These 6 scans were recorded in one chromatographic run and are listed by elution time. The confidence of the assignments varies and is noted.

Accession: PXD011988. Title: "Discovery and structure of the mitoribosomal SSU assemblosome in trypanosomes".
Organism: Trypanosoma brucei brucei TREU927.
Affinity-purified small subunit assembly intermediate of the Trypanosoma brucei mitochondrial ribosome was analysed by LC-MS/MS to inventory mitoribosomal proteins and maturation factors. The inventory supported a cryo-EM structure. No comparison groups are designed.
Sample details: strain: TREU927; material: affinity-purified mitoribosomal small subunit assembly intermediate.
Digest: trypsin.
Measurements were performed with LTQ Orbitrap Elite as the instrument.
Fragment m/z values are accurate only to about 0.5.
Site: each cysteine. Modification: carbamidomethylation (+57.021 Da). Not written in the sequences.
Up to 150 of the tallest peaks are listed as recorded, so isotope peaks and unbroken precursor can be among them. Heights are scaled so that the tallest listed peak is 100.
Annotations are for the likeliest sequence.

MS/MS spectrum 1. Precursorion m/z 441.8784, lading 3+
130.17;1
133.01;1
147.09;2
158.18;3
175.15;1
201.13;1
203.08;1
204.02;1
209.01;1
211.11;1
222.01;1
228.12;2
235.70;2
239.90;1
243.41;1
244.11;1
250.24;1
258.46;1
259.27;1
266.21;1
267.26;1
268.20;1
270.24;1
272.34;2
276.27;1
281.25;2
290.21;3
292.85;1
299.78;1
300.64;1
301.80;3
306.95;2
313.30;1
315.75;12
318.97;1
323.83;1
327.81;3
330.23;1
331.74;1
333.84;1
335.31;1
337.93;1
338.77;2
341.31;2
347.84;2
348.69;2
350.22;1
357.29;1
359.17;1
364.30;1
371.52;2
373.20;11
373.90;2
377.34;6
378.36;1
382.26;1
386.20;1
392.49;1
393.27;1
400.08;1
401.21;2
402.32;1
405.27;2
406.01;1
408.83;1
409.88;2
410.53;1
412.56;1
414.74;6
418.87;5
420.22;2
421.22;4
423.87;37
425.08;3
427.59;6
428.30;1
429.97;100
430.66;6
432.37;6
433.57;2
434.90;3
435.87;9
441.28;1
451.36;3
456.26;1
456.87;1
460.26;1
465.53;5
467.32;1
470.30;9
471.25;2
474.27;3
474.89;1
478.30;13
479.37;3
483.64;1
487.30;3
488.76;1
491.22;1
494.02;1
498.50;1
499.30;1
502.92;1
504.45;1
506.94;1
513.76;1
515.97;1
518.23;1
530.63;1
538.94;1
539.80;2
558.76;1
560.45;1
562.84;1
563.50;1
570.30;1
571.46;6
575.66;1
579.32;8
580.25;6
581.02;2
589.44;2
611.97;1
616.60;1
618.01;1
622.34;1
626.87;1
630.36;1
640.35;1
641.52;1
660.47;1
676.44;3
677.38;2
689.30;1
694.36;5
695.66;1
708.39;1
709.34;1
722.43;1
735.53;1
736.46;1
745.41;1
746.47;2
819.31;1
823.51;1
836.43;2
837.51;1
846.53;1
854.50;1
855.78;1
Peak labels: no ion series assigned
Proposed peptide: no reliable match

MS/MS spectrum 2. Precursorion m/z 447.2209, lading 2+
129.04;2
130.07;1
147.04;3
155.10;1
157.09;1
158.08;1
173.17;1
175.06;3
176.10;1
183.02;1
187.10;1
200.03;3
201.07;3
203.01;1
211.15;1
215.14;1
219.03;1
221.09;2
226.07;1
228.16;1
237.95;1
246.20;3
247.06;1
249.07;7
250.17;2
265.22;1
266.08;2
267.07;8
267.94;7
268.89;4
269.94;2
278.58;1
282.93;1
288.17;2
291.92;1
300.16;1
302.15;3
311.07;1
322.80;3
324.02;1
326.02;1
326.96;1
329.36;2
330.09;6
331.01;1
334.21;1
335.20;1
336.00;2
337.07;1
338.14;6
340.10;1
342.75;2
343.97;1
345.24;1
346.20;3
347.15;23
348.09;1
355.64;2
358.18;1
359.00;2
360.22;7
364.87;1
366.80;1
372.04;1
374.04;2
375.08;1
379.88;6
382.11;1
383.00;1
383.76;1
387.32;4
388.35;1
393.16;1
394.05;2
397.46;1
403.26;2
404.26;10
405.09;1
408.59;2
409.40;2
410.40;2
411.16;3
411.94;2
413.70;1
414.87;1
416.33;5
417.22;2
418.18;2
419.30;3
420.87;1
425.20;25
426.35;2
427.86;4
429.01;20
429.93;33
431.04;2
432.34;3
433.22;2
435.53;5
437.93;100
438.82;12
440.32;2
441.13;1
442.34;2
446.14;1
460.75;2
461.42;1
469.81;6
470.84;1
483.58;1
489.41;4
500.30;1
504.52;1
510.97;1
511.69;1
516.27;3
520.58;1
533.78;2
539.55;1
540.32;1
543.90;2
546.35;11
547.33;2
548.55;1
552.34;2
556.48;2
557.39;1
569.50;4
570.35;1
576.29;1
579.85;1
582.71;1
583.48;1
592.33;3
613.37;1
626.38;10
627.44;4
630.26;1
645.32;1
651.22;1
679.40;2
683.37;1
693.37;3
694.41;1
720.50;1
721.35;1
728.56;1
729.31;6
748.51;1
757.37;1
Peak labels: 147.04 = y(1) +K, 246.20 = y(2) +V, 360.22 = y(3) +N, 489.41 = y(4) +E, 546.35 = y(5) +G, 693.37 = y(6) +F, 347.15 = y(6) 2+, 330.09 = b(3)-H2O, 387.32 = b(4)-H2O, 516.27 = b(5)-H2O, 729.31 = b(7)-H2O, 437.93 = prec-H2O 2+, 388.35 = b(4)-H2O 13C, 547.33 = y(5) 13C, 694.41 = y(6) 13C
Proposed peptide: EAFGENVK (prob. 95%)
Mass error: -2.0 ppm; Source protein: 2-oxoglutarate dehydrogenase subunit, putative (Tb11.47.0004, Q387A7)

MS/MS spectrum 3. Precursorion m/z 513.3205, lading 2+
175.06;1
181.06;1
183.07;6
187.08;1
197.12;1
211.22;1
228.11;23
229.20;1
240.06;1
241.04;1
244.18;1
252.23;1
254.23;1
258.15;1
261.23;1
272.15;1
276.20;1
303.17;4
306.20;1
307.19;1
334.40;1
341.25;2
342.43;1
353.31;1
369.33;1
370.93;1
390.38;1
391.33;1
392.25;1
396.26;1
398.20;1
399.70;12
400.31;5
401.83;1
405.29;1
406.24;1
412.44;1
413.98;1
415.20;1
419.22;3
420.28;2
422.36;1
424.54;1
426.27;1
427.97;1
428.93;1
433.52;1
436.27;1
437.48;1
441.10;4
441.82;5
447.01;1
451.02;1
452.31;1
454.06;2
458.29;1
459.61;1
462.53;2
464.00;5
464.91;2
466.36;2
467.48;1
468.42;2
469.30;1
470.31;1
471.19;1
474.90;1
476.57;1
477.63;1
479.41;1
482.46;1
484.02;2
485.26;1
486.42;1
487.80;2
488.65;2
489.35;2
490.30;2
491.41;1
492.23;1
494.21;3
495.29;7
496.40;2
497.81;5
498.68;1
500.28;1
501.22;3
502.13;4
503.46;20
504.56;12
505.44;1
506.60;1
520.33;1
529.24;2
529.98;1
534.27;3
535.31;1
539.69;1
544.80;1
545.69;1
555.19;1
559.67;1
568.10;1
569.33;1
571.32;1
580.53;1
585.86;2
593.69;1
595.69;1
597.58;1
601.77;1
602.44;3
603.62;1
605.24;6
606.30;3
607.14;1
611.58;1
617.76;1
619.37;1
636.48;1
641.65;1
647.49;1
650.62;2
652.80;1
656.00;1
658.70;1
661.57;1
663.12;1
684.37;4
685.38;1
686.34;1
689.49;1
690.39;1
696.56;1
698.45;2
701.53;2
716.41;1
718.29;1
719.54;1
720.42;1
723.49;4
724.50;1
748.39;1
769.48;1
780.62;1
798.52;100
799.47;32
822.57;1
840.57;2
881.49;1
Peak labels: 303.17 = y(3) +VGK, 602.44 = y(6) +LAD, 798.52 = y(8) +PV, 399.70 = y(8) 2+, 464.00 = y(9) 2+ +K, 228.11 = b(2) +VK, 723.49 = b(7), 684.37 = y(7)-NH3, 603.62 = y(6) 13C, 685.38 = y(7)-NH3 13C, 724.50 = b(7) 13C, 799.47 = y(8) 13C
Proposed peptide: VKPVLADVGK (prob. 85%) / another sequence or form (prob. 15%)
Mass error: -1.6 ppm; Source protein: Uncharacterized protein (Tb07.13M20.300, Q57YB5)

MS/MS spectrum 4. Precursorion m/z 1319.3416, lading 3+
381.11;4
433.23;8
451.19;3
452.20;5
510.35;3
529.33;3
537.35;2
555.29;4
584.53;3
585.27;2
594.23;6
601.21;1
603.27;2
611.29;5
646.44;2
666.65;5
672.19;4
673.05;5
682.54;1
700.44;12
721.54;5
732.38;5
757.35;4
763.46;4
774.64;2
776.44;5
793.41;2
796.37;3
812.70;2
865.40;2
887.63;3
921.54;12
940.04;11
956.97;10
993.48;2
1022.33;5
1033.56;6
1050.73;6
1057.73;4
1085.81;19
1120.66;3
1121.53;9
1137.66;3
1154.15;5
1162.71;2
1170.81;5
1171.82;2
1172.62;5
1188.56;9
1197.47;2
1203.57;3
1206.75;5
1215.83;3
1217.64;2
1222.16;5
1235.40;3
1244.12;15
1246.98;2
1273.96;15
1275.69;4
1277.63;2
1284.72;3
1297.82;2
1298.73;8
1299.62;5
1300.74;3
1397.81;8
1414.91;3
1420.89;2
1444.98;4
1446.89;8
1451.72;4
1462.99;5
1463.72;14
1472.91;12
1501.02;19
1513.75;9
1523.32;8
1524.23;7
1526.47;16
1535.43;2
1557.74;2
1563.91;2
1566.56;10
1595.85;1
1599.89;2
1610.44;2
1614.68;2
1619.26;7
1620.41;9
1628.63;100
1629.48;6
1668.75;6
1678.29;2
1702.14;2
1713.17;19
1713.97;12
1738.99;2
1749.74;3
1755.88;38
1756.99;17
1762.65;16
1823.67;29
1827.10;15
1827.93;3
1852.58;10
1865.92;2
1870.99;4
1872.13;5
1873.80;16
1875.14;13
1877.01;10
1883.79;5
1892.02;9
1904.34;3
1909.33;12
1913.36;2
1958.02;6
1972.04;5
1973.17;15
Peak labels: no ion series assigned
Proposed peptide: unassigned

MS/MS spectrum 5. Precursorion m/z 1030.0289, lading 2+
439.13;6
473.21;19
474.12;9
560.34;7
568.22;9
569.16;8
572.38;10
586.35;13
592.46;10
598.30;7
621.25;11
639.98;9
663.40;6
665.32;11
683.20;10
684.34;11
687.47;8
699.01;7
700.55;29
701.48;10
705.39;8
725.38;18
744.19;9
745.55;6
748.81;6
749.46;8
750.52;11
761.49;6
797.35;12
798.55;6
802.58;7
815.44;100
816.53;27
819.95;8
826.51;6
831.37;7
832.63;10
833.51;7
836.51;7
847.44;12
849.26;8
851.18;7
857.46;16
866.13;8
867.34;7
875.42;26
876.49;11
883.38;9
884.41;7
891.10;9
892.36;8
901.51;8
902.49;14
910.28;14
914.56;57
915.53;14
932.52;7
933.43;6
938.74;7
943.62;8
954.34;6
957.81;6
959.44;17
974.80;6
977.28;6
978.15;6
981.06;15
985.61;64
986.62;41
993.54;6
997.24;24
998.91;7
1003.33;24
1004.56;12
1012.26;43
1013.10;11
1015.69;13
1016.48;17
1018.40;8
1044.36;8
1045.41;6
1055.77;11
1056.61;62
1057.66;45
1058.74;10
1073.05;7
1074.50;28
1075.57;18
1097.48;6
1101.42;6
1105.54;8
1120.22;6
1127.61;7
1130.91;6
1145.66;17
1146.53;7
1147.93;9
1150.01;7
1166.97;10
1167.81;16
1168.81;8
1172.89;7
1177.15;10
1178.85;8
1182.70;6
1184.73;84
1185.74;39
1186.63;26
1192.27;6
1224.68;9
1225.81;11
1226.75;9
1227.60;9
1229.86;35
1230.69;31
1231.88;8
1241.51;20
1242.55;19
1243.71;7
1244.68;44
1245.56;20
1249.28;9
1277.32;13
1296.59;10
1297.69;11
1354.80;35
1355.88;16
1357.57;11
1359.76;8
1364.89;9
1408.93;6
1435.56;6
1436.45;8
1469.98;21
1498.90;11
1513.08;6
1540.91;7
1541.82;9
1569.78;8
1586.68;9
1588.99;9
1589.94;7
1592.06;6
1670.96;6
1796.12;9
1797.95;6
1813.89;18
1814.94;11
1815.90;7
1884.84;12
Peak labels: no ion series assigned
Proposed peptide: unidentified

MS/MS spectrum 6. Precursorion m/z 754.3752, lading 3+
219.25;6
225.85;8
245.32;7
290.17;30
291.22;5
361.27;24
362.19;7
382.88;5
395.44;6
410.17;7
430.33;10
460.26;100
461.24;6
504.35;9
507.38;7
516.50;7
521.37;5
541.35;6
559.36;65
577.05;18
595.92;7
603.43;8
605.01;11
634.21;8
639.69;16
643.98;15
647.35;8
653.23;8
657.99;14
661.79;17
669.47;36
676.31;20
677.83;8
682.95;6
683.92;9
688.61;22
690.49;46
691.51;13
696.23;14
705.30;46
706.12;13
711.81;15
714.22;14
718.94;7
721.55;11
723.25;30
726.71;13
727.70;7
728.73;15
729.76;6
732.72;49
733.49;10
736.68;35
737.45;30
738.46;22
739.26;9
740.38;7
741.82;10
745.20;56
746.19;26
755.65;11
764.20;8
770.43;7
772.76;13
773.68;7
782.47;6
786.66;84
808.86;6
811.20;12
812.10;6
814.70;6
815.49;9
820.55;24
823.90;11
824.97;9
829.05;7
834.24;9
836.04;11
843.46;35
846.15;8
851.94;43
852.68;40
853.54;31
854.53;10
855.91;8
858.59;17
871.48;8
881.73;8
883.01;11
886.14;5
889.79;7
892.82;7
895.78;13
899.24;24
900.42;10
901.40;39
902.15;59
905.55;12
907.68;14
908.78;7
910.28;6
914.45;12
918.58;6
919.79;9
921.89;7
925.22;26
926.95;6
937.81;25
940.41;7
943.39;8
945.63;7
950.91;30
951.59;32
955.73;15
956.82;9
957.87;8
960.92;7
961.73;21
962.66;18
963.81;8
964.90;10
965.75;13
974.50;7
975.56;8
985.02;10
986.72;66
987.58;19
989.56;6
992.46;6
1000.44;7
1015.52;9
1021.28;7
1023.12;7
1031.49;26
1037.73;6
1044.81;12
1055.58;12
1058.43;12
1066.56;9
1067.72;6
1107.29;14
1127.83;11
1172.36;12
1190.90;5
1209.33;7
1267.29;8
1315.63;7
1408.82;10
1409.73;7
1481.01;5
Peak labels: 290.17 = y(2) +DR, 361.27 = y(3) +A, 460.26 = y(4) +V, 559.36 = y(5) +V, 690.49 = y(6) +M, 974.50 = y(17) 2+, 1031.49 = y(18) 2+ +I, 605.01 = b(11) 2+, 669.47 = b(12) 2+ +E, 1408.82 = b(13) +A, 705.30 = b(13) 2+, 786.66 = b(14) 2+ +Y, 851.94 = b(15) 2+ +M, 901.40 = b(16) 2+ +V, 950.91 = b(17) 2+ +V, 986.72 = b(18) 2+ +A, 541.35 = y(5)-H2O, 362.19 = y(3) 13C, 461.24 = y(4) 13C, 691.51 = y(6) 13C, 1409.73 = b(13) 13C
Proposed peptide: SLIDTLLHGEEEAYMVVADR (prob. 95%)
Mass error: -0.3 ppm; Source protein: PD-(D/E)XK endonuclease-like domain-containing protein (Tb10.70.5550, Q38C24)